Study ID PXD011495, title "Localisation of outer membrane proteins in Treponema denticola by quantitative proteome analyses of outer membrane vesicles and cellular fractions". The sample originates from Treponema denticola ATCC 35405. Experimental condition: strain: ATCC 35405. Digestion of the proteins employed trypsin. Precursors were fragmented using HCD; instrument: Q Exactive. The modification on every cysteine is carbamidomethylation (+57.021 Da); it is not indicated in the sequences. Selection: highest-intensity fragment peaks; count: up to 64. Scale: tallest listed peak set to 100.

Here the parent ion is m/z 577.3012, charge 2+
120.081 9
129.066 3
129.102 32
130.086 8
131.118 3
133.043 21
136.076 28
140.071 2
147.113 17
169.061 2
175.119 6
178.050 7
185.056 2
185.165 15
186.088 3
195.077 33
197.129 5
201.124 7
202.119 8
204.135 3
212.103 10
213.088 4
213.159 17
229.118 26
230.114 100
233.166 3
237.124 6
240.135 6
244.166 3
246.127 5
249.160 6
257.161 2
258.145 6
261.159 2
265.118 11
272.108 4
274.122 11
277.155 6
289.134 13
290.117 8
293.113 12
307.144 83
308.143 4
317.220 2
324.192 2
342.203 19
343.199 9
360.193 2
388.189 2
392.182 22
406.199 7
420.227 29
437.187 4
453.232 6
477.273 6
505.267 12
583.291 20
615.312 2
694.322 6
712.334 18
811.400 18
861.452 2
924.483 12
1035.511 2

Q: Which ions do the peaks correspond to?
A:
y1-H2O 129.102
y1-NH3 130.086
Imm-C(cam) 133.043
Imm-Y 136.076
y1 147.113
internal IV-CO 185.165
internal VE-CO 201.124
a2 202.119
b2-H2O 212.103
b2-NH3 213.088
internal IV 213.159
internal VE 229.118
b2 230.114
internal LC-CO 246.127
internal YL-CO 249.160
internal EY-CO 265.118
internal LC 274.122
internal YL 277.155
y2-H2O 289.134
y2-NH3 290.117
internal EY 293.113
y2 307.144
internal IVE-H2O 324.192
internal IVE 342.203
b3 343.199
internal EYL-H2O 388.189
internal VEY 392.182
internal EYL 406.199
y3 420.227
internal YLC 437.187
internal IVEY 505.267
y4 583.291
y5-H2O 694.322
y5 712.334
y6 811.400
y7 924.483
y8-NH3 1035.511

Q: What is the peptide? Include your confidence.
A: TQIVEYLCK (confident, 99%)

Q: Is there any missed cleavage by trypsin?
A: There are none.

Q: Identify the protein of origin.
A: Transcription elongation factor GreA (greA, Q73J81), residues 98 to 106.

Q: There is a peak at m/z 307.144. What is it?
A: The identity of the m/z 307.144 peak is y2: the last 2 residues (CK), charge 1+.